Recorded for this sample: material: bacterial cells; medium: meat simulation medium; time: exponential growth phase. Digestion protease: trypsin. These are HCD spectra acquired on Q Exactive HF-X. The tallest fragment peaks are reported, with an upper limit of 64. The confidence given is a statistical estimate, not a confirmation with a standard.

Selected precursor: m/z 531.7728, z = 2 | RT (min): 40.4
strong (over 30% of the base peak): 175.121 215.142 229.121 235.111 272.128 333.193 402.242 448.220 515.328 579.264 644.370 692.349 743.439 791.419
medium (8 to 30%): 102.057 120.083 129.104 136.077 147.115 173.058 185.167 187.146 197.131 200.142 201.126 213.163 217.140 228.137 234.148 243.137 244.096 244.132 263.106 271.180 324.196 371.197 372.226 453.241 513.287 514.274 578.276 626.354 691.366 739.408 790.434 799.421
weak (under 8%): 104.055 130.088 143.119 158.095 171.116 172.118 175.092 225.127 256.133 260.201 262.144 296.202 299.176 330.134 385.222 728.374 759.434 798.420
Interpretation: DGVVIMN[Deamidated]ASR (0.99)
Elemental formula: C43H75N13O16S
Monoisotopic mass: 1061.5175 Da
Share of listed intensity explained: 34%
Matched peaks: [(272.128, "b3"), (579.264, "y5"), (692.349, "y6"), (791.419, "y7"), (333.193, "y3"), (175.121, "y1"), (448.220, "y4"), (371.197, "b4"), (244.132, "a3"), (173.058, "b2"), (104.055, "imm M"), (158.095, "y1-NH3")]